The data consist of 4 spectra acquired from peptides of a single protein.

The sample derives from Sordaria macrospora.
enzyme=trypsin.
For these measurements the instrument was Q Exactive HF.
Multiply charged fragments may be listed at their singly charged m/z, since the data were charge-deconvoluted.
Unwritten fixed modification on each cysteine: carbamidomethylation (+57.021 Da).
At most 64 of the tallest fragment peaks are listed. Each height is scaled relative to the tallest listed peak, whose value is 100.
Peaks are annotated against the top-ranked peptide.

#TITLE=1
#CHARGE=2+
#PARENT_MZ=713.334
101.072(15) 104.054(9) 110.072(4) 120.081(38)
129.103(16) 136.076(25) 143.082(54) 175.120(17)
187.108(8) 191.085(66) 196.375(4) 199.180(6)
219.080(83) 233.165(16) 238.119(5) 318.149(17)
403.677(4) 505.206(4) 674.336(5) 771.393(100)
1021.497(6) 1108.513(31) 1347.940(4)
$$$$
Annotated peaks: y1 +R at 175.120, y5 at 674.336, y6 +P at 771.393, y8 +SY at 1021.497, y9 +S at 1108.513, b2 +SM at 219.080, b3 +V at 318.149, a2 at 191.085, internal-VS at 187.108, Imm-Q at 101.072, Imm-M at 104.054, Imm-Y at 136.076
Best candidate: SMVSSYPGQQWR 0.99

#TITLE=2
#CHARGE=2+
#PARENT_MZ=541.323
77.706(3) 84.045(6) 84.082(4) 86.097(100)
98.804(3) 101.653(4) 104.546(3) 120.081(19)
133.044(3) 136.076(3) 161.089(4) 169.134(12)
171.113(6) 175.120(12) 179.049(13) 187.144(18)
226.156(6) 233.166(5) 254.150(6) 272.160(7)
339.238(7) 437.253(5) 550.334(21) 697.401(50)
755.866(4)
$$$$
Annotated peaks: y1 +R at 175.120, y3 +YV at 437.253, y4 +I at 550.334, y5 +F at 697.401, b2 +LG at 171.113, b3 +T at 272.160, b3-H2O at 254.150, Imm-L/I at 86.097, Imm-F at 120.081, Imm-Y at 136.076
Best candidate: LGTIFIYVR 0.99

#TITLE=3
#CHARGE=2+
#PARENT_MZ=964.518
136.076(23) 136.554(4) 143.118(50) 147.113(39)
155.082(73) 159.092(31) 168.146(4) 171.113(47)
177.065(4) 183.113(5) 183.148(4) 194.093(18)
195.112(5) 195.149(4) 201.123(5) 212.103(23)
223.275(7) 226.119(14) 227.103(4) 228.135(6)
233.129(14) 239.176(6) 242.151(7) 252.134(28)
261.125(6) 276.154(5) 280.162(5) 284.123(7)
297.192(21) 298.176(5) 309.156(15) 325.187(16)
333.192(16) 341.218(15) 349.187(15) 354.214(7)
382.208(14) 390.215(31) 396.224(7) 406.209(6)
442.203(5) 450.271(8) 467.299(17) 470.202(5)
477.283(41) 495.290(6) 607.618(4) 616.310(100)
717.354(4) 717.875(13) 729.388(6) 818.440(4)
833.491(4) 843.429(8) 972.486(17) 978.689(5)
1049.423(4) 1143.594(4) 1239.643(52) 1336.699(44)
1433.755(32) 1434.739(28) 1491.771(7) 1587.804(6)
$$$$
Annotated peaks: y1 +K at 147.113, y2 +W at 333.192, y3 +G at 390.215, y5 +PE at 616.310, y6 +L at 729.388, y7 +N at 843.429, y8 +E at 972.486, y11 +PGL at 1239.643, y12 +P at 1336.699, y13 +P at 1433.755, y15 +PG at 1587.804, b2 +AV at 171.113, b4 +IG at 341.218, b6 +PG at 495.290, b6-H2O at 477.283, a2 at 143.118, a6 at 467.299, internal-GP at 155.082, internal-PP at 195.112, internal-GPG at 212.103, internal-PE at 227.103, internal-NL at 228.135, internal-PGP at 252.134, internal-PEG at 284.123, internal-GPGP at 309.156, internal-NLP at 325.187, internal-PGPP at 349.187, internal-PEGW at 470.202, Imm-W at 159.092
Best candidate: AVIGPGPPPGLENLPEGWK 0.99

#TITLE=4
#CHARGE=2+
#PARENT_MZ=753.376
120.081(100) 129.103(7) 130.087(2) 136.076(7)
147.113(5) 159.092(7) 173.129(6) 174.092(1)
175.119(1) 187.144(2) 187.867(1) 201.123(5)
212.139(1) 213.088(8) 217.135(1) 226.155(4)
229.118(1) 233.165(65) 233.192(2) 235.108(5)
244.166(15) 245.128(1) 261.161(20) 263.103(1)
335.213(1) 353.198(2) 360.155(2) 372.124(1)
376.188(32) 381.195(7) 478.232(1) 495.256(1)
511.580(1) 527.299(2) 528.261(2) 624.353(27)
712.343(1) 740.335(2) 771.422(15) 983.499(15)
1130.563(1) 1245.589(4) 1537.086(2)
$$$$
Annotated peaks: y1 +K at 147.113, y2 +P at 244.166, y4 +PW at 527.299, y5 +P at 624.353, y6 +F at 771.422, y8 +PD at 983.499, y9 +F at 1130.563, y10 +D at 1245.589, b2 +FI at 261.161, b3 +D at 376.188, y1-H2O at 129.103, y1-NH3 at 130.087, y2-H2O at 226.155, a2 at 233.165, internal-ID-CO at 201.123, internal-PD at 213.088, internal-FP-CO at 217.135, internal-ID at 229.118, internal-DF-CO at 235.108, internal-FP at 245.128, internal-DF at 263.103, internal-DFP at 360.155, internal-PPW at 381.195, internal-FPPW at 528.261, Imm-F at 120.081, Imm-W at 159.092
Best candidate: FIDFPDFPPWPK 0.99

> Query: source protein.
Peptidase S8/S53 domain-containing protein (SMACR_00009, A0A8S8ZDY1).

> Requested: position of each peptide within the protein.
AVIGPGPPPGLENLPEGWK (401-419), FIDFPDFPPWPK (420-431), LGTIFIYVR (595-603), SMVSSYPGQQWR (670-681).

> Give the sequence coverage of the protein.
52 of the 1256 residues, or 4%.